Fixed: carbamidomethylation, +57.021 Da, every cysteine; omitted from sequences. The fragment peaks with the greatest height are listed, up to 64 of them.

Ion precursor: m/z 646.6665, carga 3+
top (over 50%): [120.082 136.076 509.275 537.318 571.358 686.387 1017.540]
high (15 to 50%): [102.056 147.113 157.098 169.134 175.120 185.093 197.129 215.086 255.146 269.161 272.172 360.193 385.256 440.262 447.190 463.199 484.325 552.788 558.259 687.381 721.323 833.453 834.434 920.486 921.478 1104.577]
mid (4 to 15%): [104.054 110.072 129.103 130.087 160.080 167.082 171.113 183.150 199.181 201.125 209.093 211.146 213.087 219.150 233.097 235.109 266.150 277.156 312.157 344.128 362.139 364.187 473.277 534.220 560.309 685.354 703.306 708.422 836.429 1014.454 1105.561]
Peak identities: 175.120 y1 +R, 272.172 y2 +P, 385.256 y3 +L, 484.325 y4 +V, 571.358 y5 +S, 686.387 y6 +D, 833.453 y7 +F, 920.486 y8 +S, 1017.540 y9 +P, 509.275 y9++, 1104.577 y10 +S, 552.788 y10++, 233.097 b2 +MT, 362.139 b3 +E, 558.259 b5 +PV, 721.323 b6 +Y, 255.146 y2-NH3, 215.086 b2-H2O, 344.128 b3-H2O, 157.098 int. SP-CO, 167.082 int. SP-H2O, 169.134 int. PV-CO, 183.150 int. LP-CO, 185.093 int. SP, 197.129 int. PV, 201.125 int. LS, 211.146 int. LP, 235.109 int. SF, 277.156 int. YL, 360.193 int. PVY, 364.187 int. YLS, 447.190 int. PSFD, 473.277 int. PVYL, 534.220 int. PSFDS, 560.309 int. PVYLS, 102.056 imm. E, 104.054 imm. M, 120.082 imm. F, 136.076 imm. Y
Peptide call: MTEPVYLSPSFDSVLPR
Posterior probability: 99%
Share of listed intensity explained: 75% | Bonds covered: 14 of 16 | Protein: tRNA (cytosine(72)-C(5))-methyltransferase NSUN6 (NSUN6, Q8TEA1) | Neutral mass: 1936.978 Da | Order taken from the database: M1-T2, P4-V5

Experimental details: Sample organism: Homo sapiens. Experimental condition: method: Q Exactive, LC-MS/MS. Proteins were subjected to digestion with trypsin. The technique used to fragment the peptides was HCD.